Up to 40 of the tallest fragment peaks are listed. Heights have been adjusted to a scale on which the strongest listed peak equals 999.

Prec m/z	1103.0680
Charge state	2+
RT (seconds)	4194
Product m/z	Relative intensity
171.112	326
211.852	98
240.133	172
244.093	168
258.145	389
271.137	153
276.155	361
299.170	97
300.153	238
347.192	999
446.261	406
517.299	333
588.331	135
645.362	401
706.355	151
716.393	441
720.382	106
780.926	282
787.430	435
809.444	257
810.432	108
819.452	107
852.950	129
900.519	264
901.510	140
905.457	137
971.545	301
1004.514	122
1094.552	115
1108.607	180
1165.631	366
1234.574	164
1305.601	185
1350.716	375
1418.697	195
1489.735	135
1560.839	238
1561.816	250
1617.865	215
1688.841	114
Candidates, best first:
  GIENSSGPLGQGHALAAGAAVAEK [about even]
  GIENSSGPLGQGHAIAAGAAVAEK [about even]
What each peak is (first sequence):
m/z 171.112: b2+
m/z 244.093: internal EN
m/z 258.145: y2-H2O+
m/z 271.137: internal AAGA
m/z 276.155: y2+
m/z 299.170: internal LGQ
m/z 300.153: b3+
m/z 347.192: y3+
m/z 446.261: y4+
m/z 517.299: y5+
m/z 588.331: y6+
m/z 645.362: y7+
m/z 716.393: y8+
m/z 780.926: y17++
m/z 787.430: y9+
m/z 809.444: y18++
m/z 852.950: y19++
m/z 900.519: y10+
m/z 971.545: y11+
m/z 1094.552: prec-NH3++
m/z 1108.607: y12+
m/z 1165.631: y13+
m/z 1234.574: b13+
m/z 1305.601: b14+
m/z 1350.716: y15+
m/z 1418.697: b15+
m/z 1489.735: b16+
m/z 1560.839: y17+
m/z 1617.865: y18+
m/z 1688.841: b19+

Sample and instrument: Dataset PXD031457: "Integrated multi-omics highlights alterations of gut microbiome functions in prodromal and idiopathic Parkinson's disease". Sample details: organism: human gut metagenome; material: feces. The proteins had been digested by trypsin. What were the spectra measured on? Q Exactive HF.